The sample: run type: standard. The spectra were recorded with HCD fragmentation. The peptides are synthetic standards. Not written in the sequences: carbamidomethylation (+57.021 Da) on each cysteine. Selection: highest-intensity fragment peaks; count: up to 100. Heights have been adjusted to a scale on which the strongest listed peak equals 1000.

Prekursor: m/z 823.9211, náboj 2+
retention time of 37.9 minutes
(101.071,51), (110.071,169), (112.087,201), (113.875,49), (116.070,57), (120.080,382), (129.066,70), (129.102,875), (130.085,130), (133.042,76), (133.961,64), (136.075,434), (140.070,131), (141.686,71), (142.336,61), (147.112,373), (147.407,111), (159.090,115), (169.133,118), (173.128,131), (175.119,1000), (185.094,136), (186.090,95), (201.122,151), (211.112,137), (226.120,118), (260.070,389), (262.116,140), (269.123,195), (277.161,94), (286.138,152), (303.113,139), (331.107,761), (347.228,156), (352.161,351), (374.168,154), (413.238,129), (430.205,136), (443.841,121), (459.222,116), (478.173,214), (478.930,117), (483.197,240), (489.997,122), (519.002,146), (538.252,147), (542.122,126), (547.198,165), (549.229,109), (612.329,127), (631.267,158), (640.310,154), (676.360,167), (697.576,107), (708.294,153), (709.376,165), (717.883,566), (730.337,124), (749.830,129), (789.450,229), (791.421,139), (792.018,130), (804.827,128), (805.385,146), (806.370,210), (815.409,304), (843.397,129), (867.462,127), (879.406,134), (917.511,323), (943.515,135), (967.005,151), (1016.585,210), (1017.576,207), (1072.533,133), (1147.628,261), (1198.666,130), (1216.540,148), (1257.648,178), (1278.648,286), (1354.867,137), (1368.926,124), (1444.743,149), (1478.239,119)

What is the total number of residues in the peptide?
The peptide has 14 residues.

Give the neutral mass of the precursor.
Neutral mass: 1645.828 Da; formula: (m/z − 1.00728) × 2.

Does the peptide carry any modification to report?
Modifications to report: none.

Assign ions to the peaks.
y1 +R = 175.119 | y6 = 676.360 | y7 +L = 789.450 | y8 +Q = 917.511 | y9 +V = 1016.585 | y10 +M = 1147.628 | y11 +M = 1278.648 | y12^2 +R = 717.883 | b5 = 631.267 | b6 +V = 730.337 | b9 +QLT = 1072.533 | y3-17 = 374.168 | y12-17^2 = 709.376 | b3-17 = 352.161 | b4-17 = 483.197 | a2 = 185.094 | precursor-17^2 = 815.409 | imm(Q) = 101.071 | imm(R-17) = 112.087

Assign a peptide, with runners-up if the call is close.
  PDRMMVQLTLASER (confidence 99%)